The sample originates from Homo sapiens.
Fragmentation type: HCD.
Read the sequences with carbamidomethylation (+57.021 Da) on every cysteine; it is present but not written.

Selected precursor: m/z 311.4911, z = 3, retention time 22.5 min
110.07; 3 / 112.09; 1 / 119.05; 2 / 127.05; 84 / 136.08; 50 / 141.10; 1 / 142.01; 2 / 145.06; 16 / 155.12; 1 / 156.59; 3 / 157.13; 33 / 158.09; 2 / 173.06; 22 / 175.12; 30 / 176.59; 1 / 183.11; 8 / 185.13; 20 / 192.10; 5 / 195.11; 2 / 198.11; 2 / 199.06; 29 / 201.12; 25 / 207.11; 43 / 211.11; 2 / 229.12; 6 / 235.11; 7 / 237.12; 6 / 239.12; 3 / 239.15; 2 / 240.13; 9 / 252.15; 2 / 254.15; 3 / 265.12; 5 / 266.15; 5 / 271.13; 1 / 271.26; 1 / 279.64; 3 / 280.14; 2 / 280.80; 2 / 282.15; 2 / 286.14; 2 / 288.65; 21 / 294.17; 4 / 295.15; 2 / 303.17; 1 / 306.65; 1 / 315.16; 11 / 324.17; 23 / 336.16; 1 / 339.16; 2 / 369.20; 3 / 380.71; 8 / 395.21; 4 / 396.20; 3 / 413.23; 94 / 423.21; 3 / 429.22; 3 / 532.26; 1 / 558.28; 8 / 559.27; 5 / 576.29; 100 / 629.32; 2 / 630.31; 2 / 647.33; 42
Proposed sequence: GDLAYTHR [0.99]
Mods: none
Formula: C40H61N13O13
Theoretical neutral mass: 931.4512 Da
Mass error: +0.3 ppm
Explained intensity: 77%
Species: Homo sapiens
Precursor neutral mass: 931.451 Da
Residues the ladder does not order: G1-D2
Explained peaks: 576.29 is y4+, 413.23 is y3+, 136.08 is imm Y, 207.11 is AY-CO internal, 647.33 is y5+, 157.13 is LA-CO internal, 175.12 is y1+, 201.12 is DL-CO internal, 324.17 is y5++, 173.06 is b2+, 288.65 is y4++, 185.13 is LA internal, 145.06 is a2+, 315.16 is y5-H2O++, 558.28 is y4-H2O+, 380.71 is y6++, 235.11 is AY internal, 237.12 is YT-CO internal, 229.12 is DL internal, 265.12 is YT internal, 395.21 is y3-H2O+, 294.17 is y2-H2O+, 110.07 is imm H, 429.22 is y7-H2O++, 279.64 is y4-H2O++, 239.12 is TH internal, 396.20 is y3-NH3+, 156.59 is y2++, 629.32 is y5-H2O+, 198.11 is y3-H2O++, 286.14 is b3+, 295.15 is y2-NH3+, 280.14 is y4-NH3++, 339.16 is b4-H2O+, 158.09 is y1-NH3+, 630.31 is y5-NH3+, 112.09 is imm R-NH3, 336.16 is AYT internal